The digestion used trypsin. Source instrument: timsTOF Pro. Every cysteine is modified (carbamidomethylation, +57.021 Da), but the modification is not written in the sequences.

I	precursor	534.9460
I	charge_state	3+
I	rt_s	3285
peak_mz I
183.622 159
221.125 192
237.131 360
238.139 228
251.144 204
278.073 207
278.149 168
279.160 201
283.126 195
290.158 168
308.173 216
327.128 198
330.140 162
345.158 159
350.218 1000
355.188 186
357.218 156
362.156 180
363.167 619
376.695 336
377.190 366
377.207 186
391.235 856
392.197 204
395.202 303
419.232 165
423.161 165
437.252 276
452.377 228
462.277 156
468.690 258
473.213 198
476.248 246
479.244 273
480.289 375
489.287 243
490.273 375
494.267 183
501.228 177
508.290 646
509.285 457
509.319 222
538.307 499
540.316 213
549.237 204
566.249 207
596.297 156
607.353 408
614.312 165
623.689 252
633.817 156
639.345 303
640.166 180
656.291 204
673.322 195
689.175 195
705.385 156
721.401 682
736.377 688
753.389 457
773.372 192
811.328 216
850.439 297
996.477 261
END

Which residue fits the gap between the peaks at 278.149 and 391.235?
The interval measures 113.086 and matches leucine or isoleucine (L/I), residue mass 113.084.

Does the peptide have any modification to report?
Nope.

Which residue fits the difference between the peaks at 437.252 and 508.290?
For a gap of 71.038, the match is alanine (A), with residue mass 71.037.

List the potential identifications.
VHLSAVNENTFLMK - 99%

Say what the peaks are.
b2 at 237.13 | y2 at 278.15 | b3 at 350.22 | internal NTF at 363.17 | y6++ at 377.21 | y3 at 391.24 | internal FLM at 392.20 | b4-H2O at 419.23 | b4 at 437.25 | internal NTFL at 476.25 | a5 at 480.29 | b5-H2O at 490.27 | b5 at 508.29 | y4 at 538.31 | b6 at 607.35 | y5 at 639.35 | b7 at 721.40 | y6-NH3 at 736.38 | y6 at 753.39 | b8 at 850.44 | y8 at 996.48